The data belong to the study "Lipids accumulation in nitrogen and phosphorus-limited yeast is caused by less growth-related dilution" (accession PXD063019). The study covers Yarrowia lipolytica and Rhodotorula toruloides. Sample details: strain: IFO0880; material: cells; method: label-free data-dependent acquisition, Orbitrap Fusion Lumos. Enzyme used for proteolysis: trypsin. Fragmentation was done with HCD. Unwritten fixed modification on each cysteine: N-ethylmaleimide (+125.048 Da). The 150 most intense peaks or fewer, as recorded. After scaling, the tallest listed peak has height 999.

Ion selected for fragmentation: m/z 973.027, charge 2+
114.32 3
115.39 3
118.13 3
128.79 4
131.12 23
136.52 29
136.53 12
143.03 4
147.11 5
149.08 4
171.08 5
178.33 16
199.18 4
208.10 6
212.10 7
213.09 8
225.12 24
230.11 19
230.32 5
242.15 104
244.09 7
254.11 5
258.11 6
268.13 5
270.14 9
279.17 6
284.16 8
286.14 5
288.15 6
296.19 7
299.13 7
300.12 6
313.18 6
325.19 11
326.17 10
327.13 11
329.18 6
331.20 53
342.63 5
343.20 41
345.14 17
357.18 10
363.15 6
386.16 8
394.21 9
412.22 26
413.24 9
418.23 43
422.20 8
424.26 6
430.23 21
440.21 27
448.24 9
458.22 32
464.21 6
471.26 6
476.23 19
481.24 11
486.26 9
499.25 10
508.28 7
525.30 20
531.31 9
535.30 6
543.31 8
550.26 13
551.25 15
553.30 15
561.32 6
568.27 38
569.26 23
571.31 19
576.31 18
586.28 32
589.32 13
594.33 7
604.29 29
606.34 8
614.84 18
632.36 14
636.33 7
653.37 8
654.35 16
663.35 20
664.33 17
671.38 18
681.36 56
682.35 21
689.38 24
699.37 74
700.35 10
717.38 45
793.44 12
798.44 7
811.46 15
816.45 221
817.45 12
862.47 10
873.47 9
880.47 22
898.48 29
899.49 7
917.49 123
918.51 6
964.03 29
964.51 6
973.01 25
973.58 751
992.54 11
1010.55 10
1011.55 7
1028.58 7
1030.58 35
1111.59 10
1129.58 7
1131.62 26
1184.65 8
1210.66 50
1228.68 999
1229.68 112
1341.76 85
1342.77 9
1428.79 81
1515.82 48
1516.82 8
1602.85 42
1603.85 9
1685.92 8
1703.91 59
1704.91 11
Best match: LQTSSSLPTLTPSTLSPSK (0.99)
Mods: none | Formula: C84H145N21O31 | Calculated monoisotopic mass: 1944.0415 Da | Intensity explained: 62% | Bond coverage: 15 of 18 | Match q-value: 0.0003 | Residues the ladder does not order: L1-Q2, P12-S13, P17-S18
Fragment annotation: 147.11 -> y(1), 212.10 -> QT-H2O internal, 225.12 -> b(2)-NH3, 230.11 -> QT internal, 242.15 -> b(2), 270.14 -> SSL-H2O internal, 286.14 -> TPS internal, 288.15 -> SSL internal, 313.18 -> y(3)-H2O, 325.19 -> b(3)-H2O, 326.17 -> b(3)-NH3, 331.20 -> y(3), 343.20 -> b(3), 363.15 -> TSSS internal, 412.22 -> b(4)-H2O, 413.24 -> PTLT internal, 418.23 -> y(4), 430.23 -> b(4), 486.26 -> PSTLS internal, 499.25 -> b(5)-H2O, 531.31 -> y(5), 586.28 -> b(6)-H2O, 604.29 -> b(6), 614.84 -> y(12)(2+), 632.36 -> y(6), 671.38 -> y(13)(2+), 689.38 -> a(7), 699.37 -> b(7)-H2O, 700.35 -> b(7)-NH3, 717.38 -> b(7), 798.44 -> y(8)-H2O, 816.45 -> y(8), 817.45 -> y(8) isotope, 917.49 -> y(9), 964.03 -> prec-H2O(2+), 964.51 -> prec-NH3(2+), 1010.55 -> b(10)-H2O, 1030.58 -> y(10), 1111.59 -> b(11)-H2O, 1131.62 -> y(11), 1210.66 -> y(12)-H2O, 1228.68 -> y(12), 1229.68 -> y(12) isotope, 1341.76 -> y(13), 1342.77 -> y(13) isotope, 1428.79 -> y(14), 1515.82 -> y(15), 1516.82 -> y(15) isotope, 1602.85 -> y(16), 1603.85 -> y(16) isotope, 1703.91 -> y(17), 1704.91 -> y(17) isotope